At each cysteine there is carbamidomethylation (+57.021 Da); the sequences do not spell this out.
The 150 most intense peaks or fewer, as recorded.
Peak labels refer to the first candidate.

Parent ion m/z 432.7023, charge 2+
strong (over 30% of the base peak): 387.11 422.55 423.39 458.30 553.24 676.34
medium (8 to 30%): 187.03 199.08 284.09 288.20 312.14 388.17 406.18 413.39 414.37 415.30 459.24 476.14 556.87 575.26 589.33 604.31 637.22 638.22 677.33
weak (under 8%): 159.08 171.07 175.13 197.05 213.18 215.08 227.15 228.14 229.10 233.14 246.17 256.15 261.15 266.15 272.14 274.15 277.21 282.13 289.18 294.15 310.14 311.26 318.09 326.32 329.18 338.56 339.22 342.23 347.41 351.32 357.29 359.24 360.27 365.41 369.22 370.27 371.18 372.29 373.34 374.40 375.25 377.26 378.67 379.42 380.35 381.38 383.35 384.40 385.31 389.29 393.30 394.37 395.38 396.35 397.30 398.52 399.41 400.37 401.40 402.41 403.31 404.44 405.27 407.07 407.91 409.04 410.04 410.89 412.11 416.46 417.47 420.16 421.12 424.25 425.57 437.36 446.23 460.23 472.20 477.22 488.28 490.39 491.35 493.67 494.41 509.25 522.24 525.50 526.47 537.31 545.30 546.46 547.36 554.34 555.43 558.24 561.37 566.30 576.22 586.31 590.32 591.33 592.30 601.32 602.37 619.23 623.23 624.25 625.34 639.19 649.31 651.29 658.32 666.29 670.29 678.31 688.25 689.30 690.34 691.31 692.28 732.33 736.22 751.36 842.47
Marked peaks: y3 (406.18) | y4 (553.24) | b2 (199.08) | b3 (312.14) | b4 (459.24) | b5 (619.23) | y2-H2O (228.14) | y3-H2O (388.17) | y5-NH3 (649.31) | b3-H2O (294.15) | a2 (171.07)
Call: (+26)-DGLFCAR, 0.80
Measured neutral mass: 863.390 Da

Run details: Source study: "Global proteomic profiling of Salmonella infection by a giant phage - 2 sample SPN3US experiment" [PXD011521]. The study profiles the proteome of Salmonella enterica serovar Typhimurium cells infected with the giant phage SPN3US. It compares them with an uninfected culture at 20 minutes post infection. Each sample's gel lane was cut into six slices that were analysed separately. The peptides come from proteins digested with trypsin. Run on LTQ Orbitrap Velos.